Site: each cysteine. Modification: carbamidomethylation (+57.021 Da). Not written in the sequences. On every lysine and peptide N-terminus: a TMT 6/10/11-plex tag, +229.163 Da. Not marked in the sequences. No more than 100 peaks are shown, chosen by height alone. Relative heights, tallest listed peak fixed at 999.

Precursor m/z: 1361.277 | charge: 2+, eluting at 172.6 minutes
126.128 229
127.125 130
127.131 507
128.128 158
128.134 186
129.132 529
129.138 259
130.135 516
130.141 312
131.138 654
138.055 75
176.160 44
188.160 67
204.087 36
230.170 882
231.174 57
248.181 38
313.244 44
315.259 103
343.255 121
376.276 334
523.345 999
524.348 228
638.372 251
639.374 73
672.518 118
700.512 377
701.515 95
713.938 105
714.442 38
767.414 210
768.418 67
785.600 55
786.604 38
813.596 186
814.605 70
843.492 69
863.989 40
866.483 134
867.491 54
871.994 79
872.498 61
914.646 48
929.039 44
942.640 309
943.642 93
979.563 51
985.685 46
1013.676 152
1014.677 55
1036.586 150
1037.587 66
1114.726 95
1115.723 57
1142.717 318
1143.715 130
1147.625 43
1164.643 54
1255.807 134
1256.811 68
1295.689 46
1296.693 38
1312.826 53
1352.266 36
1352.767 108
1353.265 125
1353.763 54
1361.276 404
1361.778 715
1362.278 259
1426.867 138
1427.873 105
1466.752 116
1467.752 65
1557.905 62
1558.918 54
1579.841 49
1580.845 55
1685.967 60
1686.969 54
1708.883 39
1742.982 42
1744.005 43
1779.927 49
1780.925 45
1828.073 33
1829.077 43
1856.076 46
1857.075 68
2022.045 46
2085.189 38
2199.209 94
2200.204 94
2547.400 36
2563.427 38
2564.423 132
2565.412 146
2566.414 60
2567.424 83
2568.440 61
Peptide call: LKLEAELGNMQGLVEDFK (prob. 99%)
Mods: only the fixed ones
Calculated mass: 2720.5391 Da
Explained intensity: 93%
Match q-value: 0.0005
Species: Homo sapiens
Stretches of unproven order: none
Marked peaks:
126.128: tag reporter
127.125: tag reporter
127.131: tag reporter
128.128: tag reporter
128.134: tag reporter
129.132: tag reporter
129.138: tag reporter
130.135: tag reporter
130.141: tag reporter
131.138: tag reporter
230.170: cleaved tag
231.174: cleaved tag iso1
315.259: a1
343.255: b1
376.276: y1
523.345: y2
524.348: y2 iso1
638.372: y3
639.374: y3 iso1
672.518: a2
700.512: b2
701.515: b2 iso1
713.938: b9++
714.442: b9++ iso1
767.414: y4
768.418: y4 iso1
785.600: a3
786.604: a3 iso1
813.596: b3
814.605: b3 iso1
843.492: b11++
866.483: y5
867.491: y5 iso1
871.994: b12++
872.498: b12++ iso1
914.646: a4
942.640: b4
943.642: b4 iso1
979.563: y6
985.685: a5
1013.676: b5
1014.677: b5 iso1
1036.586: y7
1037.587: y7 iso1
1114.726: a6
1115.723: a6 iso1
1142.717: b6
1143.715: b6 iso1
1147.625: y8-NH3
1164.643: y8
1255.807: b7
1256.811: b7 iso1
1295.689: y9
1296.693: y9 iso1
1312.826: b8
1352.266: prec-H2O++
1352.767: prec-NH3++
1353.265: prec-NH3++ iso1
1353.763: prec-NH3++ iso2
1361.276: prec++
1361.778: prec++ iso1
1362.278: prec++ iso2
1426.867: b9
1427.873: b9 iso1
1466.752: y11
1467.752: y11 iso1
1557.905: b10
1558.918: b10 iso1
1579.841: y12
1580.845: y12 iso1
1685.967: b11
1686.969: b11 iso1
1708.883: y13
1742.982: b12
1779.927: y14
1780.925: y14 iso1
1828.073: a13
1829.077: a13 iso1
1856.076: b13
1857.075: b13 iso1
2022.045: y16
2199.209: b16
2200.204: b16 iso1

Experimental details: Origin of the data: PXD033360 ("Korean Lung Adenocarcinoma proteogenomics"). Taxon: Homo sapiens. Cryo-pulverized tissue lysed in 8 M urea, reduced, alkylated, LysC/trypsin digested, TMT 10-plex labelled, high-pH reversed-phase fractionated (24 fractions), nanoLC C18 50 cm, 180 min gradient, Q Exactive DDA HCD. Conditions of this sample: material: lung tissue; clinical group: never-smoker lung adenocarcinoma without EGFR or ALK alteration; extract: tryptic peptides, high-pH reversed-phase fraction, global proteome; fraction: 7. Digestion enzyme: trypsin. Fragmentation by HCD; spectra measured on Q Exactive.